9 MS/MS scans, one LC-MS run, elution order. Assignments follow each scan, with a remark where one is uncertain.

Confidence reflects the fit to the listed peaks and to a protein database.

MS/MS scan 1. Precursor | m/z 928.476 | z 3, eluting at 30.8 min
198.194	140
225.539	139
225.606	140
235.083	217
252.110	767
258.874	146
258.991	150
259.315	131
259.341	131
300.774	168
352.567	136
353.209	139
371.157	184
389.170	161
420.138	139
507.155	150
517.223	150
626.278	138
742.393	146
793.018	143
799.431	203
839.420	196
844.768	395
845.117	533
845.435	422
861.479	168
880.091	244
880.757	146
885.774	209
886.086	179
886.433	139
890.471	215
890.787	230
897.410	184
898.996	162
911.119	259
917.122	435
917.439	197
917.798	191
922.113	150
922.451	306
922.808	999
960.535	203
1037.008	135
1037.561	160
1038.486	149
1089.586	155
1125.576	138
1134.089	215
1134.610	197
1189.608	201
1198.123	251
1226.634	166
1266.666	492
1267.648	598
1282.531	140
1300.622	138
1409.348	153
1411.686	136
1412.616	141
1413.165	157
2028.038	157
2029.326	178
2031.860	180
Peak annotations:
861.479: y7
960.535: y8
1089.586: y9
1226.634: y10
742.393: y12++
898.996: y15++
1134.089: y19++
1198.123: y20++
1266.666: y21++
844.768: y21+++
252.110: b2
389.170: b3
517.223: b4
1300.622: b11
890.471: y15-NH3++
1125.576: y19-NH3++
1189.608: y20-NH3++
235.083: b2-NH3
371.157: b3-H2O
1411.686: b12-NH3
839.420: b14-NH3++
922.808: parent-NH3+++
What it could be:
#1 NHHQQQVDSIIKEHEVSIQRTEK | high, 90%
Species: Homo sapiens

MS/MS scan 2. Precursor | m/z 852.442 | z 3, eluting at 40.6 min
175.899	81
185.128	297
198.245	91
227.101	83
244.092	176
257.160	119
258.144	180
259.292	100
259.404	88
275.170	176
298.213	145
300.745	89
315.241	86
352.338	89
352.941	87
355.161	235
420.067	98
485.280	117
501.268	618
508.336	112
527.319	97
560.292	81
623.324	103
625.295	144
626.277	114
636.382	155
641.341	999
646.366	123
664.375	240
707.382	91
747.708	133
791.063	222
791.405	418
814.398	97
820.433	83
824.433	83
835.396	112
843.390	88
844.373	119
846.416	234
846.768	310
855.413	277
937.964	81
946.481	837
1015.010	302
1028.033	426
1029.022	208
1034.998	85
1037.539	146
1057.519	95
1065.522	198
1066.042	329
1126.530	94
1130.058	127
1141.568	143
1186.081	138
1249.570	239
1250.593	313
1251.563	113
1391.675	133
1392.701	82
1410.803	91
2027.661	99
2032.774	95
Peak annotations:
275.170: y2
501.268: y4
855.413: y7
1126.530: y10
946.481: y17++
1015.010: y18++
1065.522: y19++
1186.081: y21++
185.128: b2
298.213: b3
527.319: b5
664.375: b6
1028.033: b19++
257.160: y2-H2O
258.144: y2-NH3
824.433: y15-H2O++
937.964: y17-NH3++
646.366: b6-H2O
636.382: a6
846.768: parent-NH3+++
355.161: internal PQE
What it could be:
#1 ALLQTHPEAQRAIEAAPQEPEQK | high, 90%
Species: Homo sapiens

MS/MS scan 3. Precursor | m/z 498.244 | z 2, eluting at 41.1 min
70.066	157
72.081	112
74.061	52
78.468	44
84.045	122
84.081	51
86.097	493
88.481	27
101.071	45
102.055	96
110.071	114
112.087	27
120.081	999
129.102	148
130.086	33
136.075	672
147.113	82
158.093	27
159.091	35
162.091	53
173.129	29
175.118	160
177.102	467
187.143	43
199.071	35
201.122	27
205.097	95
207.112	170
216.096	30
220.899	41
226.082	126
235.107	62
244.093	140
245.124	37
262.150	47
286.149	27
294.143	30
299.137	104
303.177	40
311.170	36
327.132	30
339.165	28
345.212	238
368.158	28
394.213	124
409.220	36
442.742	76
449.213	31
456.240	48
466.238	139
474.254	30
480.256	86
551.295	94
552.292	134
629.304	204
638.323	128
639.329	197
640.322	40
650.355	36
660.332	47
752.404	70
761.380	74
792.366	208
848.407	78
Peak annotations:
147.113: y1
345.212: y3
474.254: y4
660.332: y5
761.380: y6
848.407: y7
235.107: b2
129.102: y1-H2O
130.086: y1-NH3
456.240: y4-H2O
207.112: a2
70.066: imm. P
74.061: imm. T
84.045: imm. E-H2O
84.081: imm. K-NH3
102.055: imm. E
120.081: imm. F
159.091: imm. W
What it could be:
#1 FSTWEPTK | very high, 99%
Species: Homo sapiens

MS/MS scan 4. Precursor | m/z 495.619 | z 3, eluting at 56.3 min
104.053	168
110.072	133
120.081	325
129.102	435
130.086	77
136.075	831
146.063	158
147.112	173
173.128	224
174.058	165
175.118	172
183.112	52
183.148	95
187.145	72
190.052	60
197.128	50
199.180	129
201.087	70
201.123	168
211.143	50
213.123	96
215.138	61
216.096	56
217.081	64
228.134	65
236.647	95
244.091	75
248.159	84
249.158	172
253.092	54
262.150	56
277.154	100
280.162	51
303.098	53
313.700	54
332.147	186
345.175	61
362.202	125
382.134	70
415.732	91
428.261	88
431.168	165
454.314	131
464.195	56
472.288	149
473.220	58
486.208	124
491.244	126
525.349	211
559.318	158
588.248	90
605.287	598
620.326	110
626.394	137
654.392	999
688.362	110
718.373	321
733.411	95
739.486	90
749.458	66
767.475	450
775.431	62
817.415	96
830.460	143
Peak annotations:
175.118: y1
262.150: y2
718.373: y6
201.087: b2
654.392: b6
767.475: b7
749.458: b7-H2O
626.394: a6
739.486: a7
454.314: internal LALR
What it could be:
#1 EALALRLDLVESR | low, 60%
#2 EALALRLLDVESR | very low, 25%
These differ by one swap of neighbours.

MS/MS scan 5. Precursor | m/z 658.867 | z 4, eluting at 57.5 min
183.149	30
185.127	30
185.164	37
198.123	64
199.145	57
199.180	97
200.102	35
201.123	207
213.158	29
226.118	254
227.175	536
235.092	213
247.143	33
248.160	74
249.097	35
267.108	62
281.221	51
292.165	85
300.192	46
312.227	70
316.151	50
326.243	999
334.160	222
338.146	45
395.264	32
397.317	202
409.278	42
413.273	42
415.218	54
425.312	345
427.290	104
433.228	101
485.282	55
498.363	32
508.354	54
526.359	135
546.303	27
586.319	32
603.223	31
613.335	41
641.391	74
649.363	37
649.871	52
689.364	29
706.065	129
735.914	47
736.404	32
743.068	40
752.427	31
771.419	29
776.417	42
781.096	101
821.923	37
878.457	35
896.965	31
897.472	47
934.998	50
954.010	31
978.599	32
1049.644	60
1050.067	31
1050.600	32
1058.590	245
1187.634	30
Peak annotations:
248.160: y2
735.914: y13++
771.419: y14++
896.965: y16++
1058.590: y19++
706.065: y19+++
781.096: y21+++
292.165: b2
546.303: b9++
1050.067: y19-NH3++
897.472: y16++ isotope
What it could be:
#1 YKPQPLINHAPRLDSEGIELITK | high, 90%
Species: Homo sapiens

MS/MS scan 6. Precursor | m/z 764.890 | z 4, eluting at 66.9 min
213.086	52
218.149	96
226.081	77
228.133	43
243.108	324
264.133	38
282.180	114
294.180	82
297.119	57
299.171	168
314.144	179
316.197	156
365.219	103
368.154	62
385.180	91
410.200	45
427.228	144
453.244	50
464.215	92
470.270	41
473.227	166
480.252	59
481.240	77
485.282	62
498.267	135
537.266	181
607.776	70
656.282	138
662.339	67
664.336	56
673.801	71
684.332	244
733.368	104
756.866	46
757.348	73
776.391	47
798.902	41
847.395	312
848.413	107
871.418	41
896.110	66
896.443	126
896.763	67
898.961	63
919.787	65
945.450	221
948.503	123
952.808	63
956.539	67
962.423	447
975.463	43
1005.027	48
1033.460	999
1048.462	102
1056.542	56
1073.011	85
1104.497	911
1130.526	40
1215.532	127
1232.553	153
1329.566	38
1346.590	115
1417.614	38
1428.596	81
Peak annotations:
218.149: y2
662.339: y6
733.368: y7
848.413: y8
945.450: y9
473.227: y9++
1048.462: y10
1073.011: y20++
1130.526: y21++
896.110: y26+++
919.787: y27+++
952.808: y28+++
898.961: b18++
948.503: b19++
1005.027: b20++
1056.542: b21++
282.180: b3-H2O
896.443: y26+++ isotope
What it could be:
#1 VTVAGLAGKDPVQCSRDVVICPDASLEDAK | high, 90%
Species: Homo sapiens
Likely co-fragmented peptide: LANQAADYFGDAFK, charge 2, m/z 765.86; its peaks: y2 294.180, b3 299.171, y3 365.219, b4 427.228, b5 498.267, y5 537.266, b7 684.332, b8 847.395, y8 962.423, y9 1033.460, y10 1104.497, y11 1232.553, y12 1346.590

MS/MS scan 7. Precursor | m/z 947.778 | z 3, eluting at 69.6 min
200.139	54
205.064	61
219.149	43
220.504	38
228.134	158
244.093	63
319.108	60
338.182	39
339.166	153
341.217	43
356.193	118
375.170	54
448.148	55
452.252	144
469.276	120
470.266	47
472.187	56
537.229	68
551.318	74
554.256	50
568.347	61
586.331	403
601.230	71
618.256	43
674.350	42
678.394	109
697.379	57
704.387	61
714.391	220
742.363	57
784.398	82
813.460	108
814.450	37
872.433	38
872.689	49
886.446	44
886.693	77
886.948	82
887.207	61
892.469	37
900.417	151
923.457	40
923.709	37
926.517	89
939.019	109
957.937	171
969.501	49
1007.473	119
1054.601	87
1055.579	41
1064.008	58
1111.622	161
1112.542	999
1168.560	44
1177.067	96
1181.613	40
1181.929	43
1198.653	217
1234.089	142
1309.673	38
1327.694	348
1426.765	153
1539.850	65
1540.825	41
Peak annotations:
678.394: y5
674.350: y11++
784.398: y13++
900.417: y15++
957.937: y16++
1007.473: y17++
1064.008: y18++
1112.542: y19++
1177.067: y20++
1234.089: y21++
228.134: b3
375.170: b4
618.256: b6
1168.560: y20-NH3++
472.187: b5-NH3
554.256: b6-CH4SO
601.230: b6-NH3
200.139: a3
319.108: internal GM(+15.99)N
448.148: internal GM(+15.99)NE
What it could be:
#1 GIGM(+15.99)NEPLVDCEGYPRSDVDLYQVR | high, 90%
Species: Homo sapiens

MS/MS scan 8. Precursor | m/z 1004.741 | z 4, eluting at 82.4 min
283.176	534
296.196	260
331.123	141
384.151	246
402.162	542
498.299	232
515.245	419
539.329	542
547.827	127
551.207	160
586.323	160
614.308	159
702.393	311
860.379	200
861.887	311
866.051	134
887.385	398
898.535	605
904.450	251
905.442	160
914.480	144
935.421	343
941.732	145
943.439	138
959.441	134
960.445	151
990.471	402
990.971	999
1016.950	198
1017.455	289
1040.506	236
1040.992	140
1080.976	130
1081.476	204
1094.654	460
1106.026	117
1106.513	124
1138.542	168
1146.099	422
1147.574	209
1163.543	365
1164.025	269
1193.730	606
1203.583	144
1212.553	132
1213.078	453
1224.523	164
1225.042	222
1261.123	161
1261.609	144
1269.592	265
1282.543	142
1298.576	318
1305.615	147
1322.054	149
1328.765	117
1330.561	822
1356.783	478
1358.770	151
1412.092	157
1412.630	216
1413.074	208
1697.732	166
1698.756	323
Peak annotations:
861.887: y16++
935.421: y17++
1016.950: y18++
1080.976: y19++
1224.523: y22++
1330.561: y24++
887.385: y24+++
1412.092: y25++
941.732: y25+++
898.535: b8
498.299: b9++
1094.654: b10
547.827: b10++
1193.730: b11
1356.783: b12
1147.574: b20++
1261.609: y11-H2O
1298.576: y24-CH4SO++
1322.054: y24-NH3++
296.196: b3-H2O
539.329: b10-NH3++
1017.455: y18++ isotope
1081.476: y19++ isotope
What it could be:
#1 SLLDRLTVPVVYPDGTEQYFGSPSDM(+15.99)ASTAENIRDR | high, 90%
Species: Homo sapiens

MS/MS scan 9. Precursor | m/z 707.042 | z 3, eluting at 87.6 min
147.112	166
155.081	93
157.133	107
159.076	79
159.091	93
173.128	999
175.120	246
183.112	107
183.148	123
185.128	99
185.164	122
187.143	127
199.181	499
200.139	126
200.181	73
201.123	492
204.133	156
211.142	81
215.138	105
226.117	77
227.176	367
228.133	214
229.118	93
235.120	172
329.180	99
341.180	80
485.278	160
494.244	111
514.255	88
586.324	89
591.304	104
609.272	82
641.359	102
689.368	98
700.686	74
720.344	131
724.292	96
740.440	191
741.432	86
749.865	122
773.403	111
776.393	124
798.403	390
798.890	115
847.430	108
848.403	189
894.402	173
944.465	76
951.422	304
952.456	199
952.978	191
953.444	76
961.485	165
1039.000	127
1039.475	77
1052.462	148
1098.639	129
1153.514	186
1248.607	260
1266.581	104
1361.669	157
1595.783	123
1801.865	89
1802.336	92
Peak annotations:
147.112: y1
494.244: y4
609.272: y5
724.292: y6
894.402: y8
951.422: y9
1052.462: y10
1153.514: y11
227.176: b2
641.359: b7
740.440: b8
1248.607: y12-H2O
1361.669: y13-H2O
199.181: a2
228.133: internal GGI
200.181: a2 isotope
What it could be:
#1 ILATGANVILTTGGIDDMCLK | very high, 99%
Species: Homo sapiens
Likely co-fragmented peptide: TVQVVPHITDAIQEWVMR, charge 3, m/z 708.04; its peaks: y1 175.120, b2 201.123, b3 329.180, y4 591.304, y5 720.344, y6 848.403, y7 961.485, y13 1595.783

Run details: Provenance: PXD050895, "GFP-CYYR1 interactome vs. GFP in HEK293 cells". The sample was obtained from Homo sapiens. The sample: strain: HEK293; material: cell lysate; extract: GFP-Trap affinity pull-down. The digestion used trypsin. How were the spectra acquired? On Q Exactive HF-X, using HCD.